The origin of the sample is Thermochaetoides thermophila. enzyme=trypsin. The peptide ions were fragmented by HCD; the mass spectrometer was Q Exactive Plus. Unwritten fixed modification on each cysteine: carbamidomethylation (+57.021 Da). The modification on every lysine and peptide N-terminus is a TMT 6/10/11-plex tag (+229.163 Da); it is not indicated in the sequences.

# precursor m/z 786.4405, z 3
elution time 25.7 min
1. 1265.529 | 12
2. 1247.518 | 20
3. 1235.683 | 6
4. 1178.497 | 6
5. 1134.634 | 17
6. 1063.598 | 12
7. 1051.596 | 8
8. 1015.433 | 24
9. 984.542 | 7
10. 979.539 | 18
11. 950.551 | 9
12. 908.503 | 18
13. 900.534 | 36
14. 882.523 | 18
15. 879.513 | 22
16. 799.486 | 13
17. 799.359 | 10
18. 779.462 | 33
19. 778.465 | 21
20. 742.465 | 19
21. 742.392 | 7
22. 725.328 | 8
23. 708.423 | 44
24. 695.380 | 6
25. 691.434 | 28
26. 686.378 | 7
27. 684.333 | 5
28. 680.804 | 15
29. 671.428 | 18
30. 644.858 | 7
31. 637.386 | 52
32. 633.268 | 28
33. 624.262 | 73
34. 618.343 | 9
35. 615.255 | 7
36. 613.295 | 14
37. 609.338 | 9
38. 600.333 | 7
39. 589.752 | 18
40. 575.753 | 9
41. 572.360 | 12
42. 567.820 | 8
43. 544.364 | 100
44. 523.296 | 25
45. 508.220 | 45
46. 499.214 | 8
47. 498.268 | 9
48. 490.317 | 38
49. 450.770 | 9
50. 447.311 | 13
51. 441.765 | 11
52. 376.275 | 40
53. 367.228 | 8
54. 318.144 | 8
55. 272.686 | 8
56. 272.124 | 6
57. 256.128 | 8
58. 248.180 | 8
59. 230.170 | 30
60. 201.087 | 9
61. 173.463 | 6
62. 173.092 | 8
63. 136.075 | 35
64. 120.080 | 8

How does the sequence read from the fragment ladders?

Precursor at m/z 786.4405 and 3+, hence neutral mass 2356.300 Da.

y ions in order from the C-terminus, measured from water plus a proton (19.018):
y1 376.275: +357.257 = K(+229.16)
y2 447.311: +71.036 = A
y3 544.364: +97.053 = P
y4 691.434: +147.070 = F
y5 778.465: +87.031 = S
y6 879.513: +101.048 = T
y7 950.551: +71.038 = A
y8 1051.596: +101.045 = T
Subtract the last y ion from the whole peptide (MH+): 1305.71 = unidentified residues

Take a proton (1.007) as the start and read the b series from the N-terminus:
b? 572.360: +571.353 = a mass that would fit R + W, after taking off the terminal +229.16
b? 671.428: +99.068 = V
b? 742.465: +71.037 = A
b? 799.486: +57.021 = G
b? 900.534: +101.048 = T
b? 1063.598: +163.064 = Y
b? 1134.634: +71.036 = A
b? 1235.683: +101.049 = T

b 1235.683 plus y 1051.596 differs from the neutral mass plus two protons by 71.04 = A

These singly charged ions give only part of the sequence: <571.353>VAGTYATATATSFPAK.

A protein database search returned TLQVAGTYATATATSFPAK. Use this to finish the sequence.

571.353 Da is (tmt)-TLQ, whose residues add up to 571.353.
Its calculated mass is 2356.304 Da, and the precursor gives 2356.300.

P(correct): 0.99
Peak annotations: 120.080 imm(F) | 136.075 imm(Y) | 230.170 cleaved tag | 272.686 y3(2+) | 376.275 y1 | 447.311 y2 | 544.364 y3 | 572.360 b3 | 671.428 b4 | 691.434 y4 | 742.465 b5 | 778.465 y5 | 799.486 b6 | 879.513 y6 | 882.523 b7-H2O | 900.534 b7 | 950.551 y7 | 1051.596 y8 | 1063.598 b8 | 1134.634 b9 | 1235.683 b10